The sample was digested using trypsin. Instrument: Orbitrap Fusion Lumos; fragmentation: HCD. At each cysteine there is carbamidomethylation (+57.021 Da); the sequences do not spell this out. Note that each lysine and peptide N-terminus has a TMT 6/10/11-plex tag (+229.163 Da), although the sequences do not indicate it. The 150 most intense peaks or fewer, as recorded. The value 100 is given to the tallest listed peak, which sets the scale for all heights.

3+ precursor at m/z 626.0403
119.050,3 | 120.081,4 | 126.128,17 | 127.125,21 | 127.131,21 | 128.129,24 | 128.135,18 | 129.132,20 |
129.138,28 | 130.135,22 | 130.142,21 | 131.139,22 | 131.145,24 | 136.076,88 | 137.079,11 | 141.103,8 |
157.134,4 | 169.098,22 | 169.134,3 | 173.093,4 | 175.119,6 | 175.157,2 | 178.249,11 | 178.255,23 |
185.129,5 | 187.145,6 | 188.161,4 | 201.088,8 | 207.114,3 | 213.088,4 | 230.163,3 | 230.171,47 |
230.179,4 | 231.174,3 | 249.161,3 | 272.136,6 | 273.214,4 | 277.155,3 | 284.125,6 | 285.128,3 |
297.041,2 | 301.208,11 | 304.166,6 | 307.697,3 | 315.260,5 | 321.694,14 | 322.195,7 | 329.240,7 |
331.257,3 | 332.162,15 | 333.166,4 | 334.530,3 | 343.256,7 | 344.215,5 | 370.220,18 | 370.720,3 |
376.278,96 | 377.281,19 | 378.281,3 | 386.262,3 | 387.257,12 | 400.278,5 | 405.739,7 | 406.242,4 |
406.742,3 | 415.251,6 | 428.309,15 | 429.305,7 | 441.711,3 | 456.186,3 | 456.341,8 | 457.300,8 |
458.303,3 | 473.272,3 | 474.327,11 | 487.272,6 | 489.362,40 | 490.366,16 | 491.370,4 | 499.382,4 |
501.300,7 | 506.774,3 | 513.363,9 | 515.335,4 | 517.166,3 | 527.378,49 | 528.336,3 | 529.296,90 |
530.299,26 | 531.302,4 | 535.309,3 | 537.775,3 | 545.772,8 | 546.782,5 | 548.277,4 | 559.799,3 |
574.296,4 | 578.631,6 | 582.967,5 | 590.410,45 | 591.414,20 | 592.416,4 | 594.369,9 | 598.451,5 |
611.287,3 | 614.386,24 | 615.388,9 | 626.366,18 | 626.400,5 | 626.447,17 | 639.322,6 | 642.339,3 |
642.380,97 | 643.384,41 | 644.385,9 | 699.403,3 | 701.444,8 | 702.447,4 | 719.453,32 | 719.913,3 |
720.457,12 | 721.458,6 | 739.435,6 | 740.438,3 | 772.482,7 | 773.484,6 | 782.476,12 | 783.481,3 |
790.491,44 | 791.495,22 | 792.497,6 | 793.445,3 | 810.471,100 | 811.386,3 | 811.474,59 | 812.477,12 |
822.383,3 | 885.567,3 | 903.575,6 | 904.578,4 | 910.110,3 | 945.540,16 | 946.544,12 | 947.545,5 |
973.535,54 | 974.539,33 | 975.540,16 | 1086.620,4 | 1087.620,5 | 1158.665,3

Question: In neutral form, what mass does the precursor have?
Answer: 1875.099 Da. Working: subtract the proton mass 1.00728 from the m/z, then multiply by 3.

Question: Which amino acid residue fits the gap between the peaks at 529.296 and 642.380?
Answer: Subtraction gives 113.084, which matches the residue mass of leucine or isoleucine (L/I) (113.084).

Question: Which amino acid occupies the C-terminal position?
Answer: Lysine, K.

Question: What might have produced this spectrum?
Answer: ANNLPAYIAETIK, near certain, 99%

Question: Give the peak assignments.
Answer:
  376.28 y1
  489.36 y2
  590.41 y3
  719.45 y4
  790.49 y5
  903.58 y6
  301.21 b1
  415.25 b2
  529.30 b3
  642.38 b4
  739.44 b5
  810.47 b6
  973.54 b7
  1086.62 b8
  701.44 y4-H2O
  772.48 y5-H2O
  885.57 y6-H2O
  793.45 b6-NH3
  273.21 a1
  387.26 a2
  501.30 a3
  614.39 a4
  782.48 a6
  945.54 a7
  141.10 int(PA-CO)
  157.13 int(IA-CO)
  169.10 int(PA)
  173.09 int(AE-CO)
  185.13 int(IA)
  201.09 int(AE)
  249.16 int(YI-CO)
  277.16 int(YI)
  332.16 int(PAY)
  136.08 imm Y
  230.17 tag ion
  126.13 tag reporter
  127.13 tag reporter
  127.13 tag reporter
  128.13 tag reporter
  128.14 tag reporter
  129.13 tag reporter
  129.14 tag reporter
  130.14 tag reporter
  130.14 tag reporter
  131.14 tag reporter
  131.15 tag reporter
  137.08 imm Y isotope
  231.17 tag ion isotope
  333.17 int(PAY) isotope
  377.28 y1 isotope
  378.28 y1 2nd isotope
  490.37 y2 isotope
  491.37 y2 2nd isotope
  530.30 b3 isotope
  531.30 b3 2nd isotope
  591.41 y3 isotope
  592.42 y3 2nd isotope
  615.39 a4 isotope
  643.38 b4 isotope
  644.39 b4 2nd isotope
  702.45 y4-H2O isotope
  720.46 y4 isotope
  721.46 y4 2nd isotope
  740.44 b5 isotope
  773.48 y5-H2O isotope
  783.48 a6 isotope
  791.50 y5 isotope
  792.50 y5 2nd isotope
  811.47 b6 isotope
  812.48 b6 2nd isotope
  904.58 y6 isotope
  946.54 a7 isotope
  947.55 a7 2nd isotope
  974.54 b7 isotope
  975.54 b7 2nd isotope

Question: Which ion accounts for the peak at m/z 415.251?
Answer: The peak at m/z 415.251 is b2: the first 2 residues (AN), charge 1+.

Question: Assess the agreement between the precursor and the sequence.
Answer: The m/z calculates to 626.0363, so the error is +6.4 ppm.

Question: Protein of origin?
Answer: Pyruvate phosphate dikinase PEP/pyruvate-binding (Dhaf_1117, B8FZV3), residues 54 to 66.